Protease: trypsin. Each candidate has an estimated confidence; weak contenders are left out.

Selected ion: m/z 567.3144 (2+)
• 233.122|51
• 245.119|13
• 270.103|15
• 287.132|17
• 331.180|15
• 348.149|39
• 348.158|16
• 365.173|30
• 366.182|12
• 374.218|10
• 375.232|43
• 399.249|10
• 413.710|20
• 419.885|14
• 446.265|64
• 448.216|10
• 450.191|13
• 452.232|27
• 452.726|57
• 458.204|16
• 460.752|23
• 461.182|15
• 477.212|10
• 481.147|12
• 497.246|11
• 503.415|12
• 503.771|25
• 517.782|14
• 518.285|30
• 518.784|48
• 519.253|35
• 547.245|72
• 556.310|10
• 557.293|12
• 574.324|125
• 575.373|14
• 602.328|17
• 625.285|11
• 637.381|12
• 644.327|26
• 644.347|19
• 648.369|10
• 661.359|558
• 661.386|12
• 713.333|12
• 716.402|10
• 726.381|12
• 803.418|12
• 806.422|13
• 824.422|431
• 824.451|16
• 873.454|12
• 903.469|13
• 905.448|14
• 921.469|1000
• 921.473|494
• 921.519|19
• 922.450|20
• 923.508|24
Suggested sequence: VLPYSQALSR
Reliability: 0.99
Lower-ranked matches: n/a
Elemental formula: C51H84N14O15
Calculated mass: 1132.6241 Da
Precursor mass error: -8.6 ppm
Bond coverage: 7 of 9
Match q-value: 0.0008
Cleavage: one end was not made by the enzyme
What each peak is: 661.359 y6, 921.473 y8, 824.422 y7, 574.324 y5, 547.245 internal PYSQA, 446.265 y4, 452.726 y8-NH3²⁺, 375.232 y3, 452.232 y8-H2O²⁺, 644.327 y6-NH3, 287.132 internal SQA, 331.180 y6²⁺, 517.782 y9²⁺, 245.119 y2-NH3, 903.469 y8-H2O, 450.191 internal YSQA, 806.422 y7-H2O, 557.293 y5-NH3, 556.310 y5-H2O